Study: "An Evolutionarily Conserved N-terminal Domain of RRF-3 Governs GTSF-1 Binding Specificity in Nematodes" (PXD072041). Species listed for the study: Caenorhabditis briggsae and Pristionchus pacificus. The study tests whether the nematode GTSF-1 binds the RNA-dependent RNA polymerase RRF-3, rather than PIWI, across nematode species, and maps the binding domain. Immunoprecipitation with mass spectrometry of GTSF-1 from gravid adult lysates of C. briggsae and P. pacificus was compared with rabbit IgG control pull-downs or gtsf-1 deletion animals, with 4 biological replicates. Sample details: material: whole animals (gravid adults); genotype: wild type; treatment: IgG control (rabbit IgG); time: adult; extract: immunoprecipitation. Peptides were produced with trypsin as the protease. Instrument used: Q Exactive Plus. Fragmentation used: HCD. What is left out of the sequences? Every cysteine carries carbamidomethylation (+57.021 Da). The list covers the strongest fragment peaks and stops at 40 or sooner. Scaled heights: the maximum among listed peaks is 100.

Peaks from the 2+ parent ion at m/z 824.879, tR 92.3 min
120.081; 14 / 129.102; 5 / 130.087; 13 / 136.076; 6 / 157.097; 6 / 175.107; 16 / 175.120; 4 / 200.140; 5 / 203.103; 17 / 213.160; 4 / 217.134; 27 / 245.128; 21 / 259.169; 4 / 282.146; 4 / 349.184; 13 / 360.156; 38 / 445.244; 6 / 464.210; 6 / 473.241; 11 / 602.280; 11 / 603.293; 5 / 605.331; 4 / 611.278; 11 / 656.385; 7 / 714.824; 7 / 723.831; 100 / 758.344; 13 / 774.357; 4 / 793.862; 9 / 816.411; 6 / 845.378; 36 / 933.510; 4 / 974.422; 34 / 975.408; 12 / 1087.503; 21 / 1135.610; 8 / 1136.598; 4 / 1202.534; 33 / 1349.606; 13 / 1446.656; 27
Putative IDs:
1) TTPFDLESFFDSSR 99%
Mods: none | Elemental formula: C74H105N17O26 | Calculated monoisotopic mass: 1647.7417 Da | Intensity explained: 77% | Measured neutral mass: 1647.743 Da
Assigned peaks: 175.120 [y1+]; 349.184 [y3+]; 464.210 [y4+]; 611.278 [y5+]; 758.344 [y6+]; 845.378 [y7+]; 974.422 [y8+]; 1087.503 [y9+]; 1202.534 [y10+]; 1349.606 [y11+]; 1446.656 [y12+]; 723.831 [y12++]; 774.357 [y13++]; 203.103 [b2+]; 245.128 [y2-NH3+]; 714.824 [y12-H2O++]; 282.146 [b3-H2O+]; 175.107 [a2+]; 360.156 [internal PFD]; 473.241 [internal PFDL]; 602.280 [internal PFDLE]; 120.081 [immonium F]